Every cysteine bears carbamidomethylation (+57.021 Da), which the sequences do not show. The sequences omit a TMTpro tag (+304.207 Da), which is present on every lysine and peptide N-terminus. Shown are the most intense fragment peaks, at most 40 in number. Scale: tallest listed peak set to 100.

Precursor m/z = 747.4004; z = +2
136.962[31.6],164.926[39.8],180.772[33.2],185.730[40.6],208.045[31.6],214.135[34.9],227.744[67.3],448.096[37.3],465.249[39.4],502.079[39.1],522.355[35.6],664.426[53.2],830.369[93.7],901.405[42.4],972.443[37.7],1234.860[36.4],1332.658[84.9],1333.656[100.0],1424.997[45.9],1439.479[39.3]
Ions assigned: 522.355 (y2) | 664.426 (y4) | 465.249 (b1) | 830.369 (b4) | 901.405 (b5) | 972.443 (b6)
Possible sequences:
- CYSDAAAK (very strong)
Molecular formula: C52[13C]14H106N12[15N]4O20S | Calculated monoisotopic mass: 1492.7841 Da | Intensity explained: 31% | Backbone bonds with an ion: 4 of 7 | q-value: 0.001 | Source protein: Plakophilin-3 (PKP3, Q9Y446) | Location: 347-354 | Measured neutral mass: 1492.786 Da | Order not shown by the fragments: Y2-D4, A7-K8

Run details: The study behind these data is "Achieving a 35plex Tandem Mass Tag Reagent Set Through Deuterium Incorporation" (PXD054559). organism=Homo sapiens. Conditions of this sample: material: cells. Digestion enzyme: trypsin. Peptides were fragmented with HCD.